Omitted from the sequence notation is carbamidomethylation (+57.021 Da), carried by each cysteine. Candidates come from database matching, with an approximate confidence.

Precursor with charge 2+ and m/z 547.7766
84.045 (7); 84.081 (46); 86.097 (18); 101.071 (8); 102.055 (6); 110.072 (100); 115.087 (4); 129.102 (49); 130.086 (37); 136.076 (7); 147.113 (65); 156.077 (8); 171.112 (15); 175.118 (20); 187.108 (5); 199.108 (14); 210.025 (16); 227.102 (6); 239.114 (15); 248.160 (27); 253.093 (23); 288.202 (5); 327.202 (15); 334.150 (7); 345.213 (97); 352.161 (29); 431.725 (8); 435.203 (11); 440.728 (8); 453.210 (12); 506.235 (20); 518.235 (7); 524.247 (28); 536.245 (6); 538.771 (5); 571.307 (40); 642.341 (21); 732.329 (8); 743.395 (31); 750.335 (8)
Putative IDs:
1) VDHTAPEPTK - 99%
Elemental formula: C47H75N13O17 | Explained intensity: 89% | Cleavages seen: 7 of 9 | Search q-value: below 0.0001 | Taxon: Glycine max | Precursor neutral mass: 1093.539 Da
Peak assignments: 84.045 imm(E-H2O); 84.081 imm(K-NH3); 102.055 imm(E); 110.072 imm(H); 129.102 y1-H2O; 130.086 y1-NH3; 147.113 y1; 171.112 internal PT-CO; 187.108 a2; 199.108 internal PT; 227.102 internal PE; 239.114 internal HT; 248.160 y2; 253.093 internal DH; 327.202 y3-H2O; 334.150 b3-H2O; 345.213 y3; 352.161 b3; 431.725 y8-H2O++; 435.203 b4-H2O; 440.728 y8++; 453.210 b4; 506.235 b5-H2O; 524.247 b5; 538.771 prec-H2O++; 571.307 y5; 642.341 y6; 732.329 b7-H2O; 743.395 y7; 750.335 b7

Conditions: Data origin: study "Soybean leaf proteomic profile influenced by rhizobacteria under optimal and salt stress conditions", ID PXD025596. Organism(s): Glycine max. Sample conditions: material: leaf; setting: growth chamber, vermiculite; time: 28 days after planting. Digestion of the proteins employed trypsin. Spectrometer: Q Exactive HF.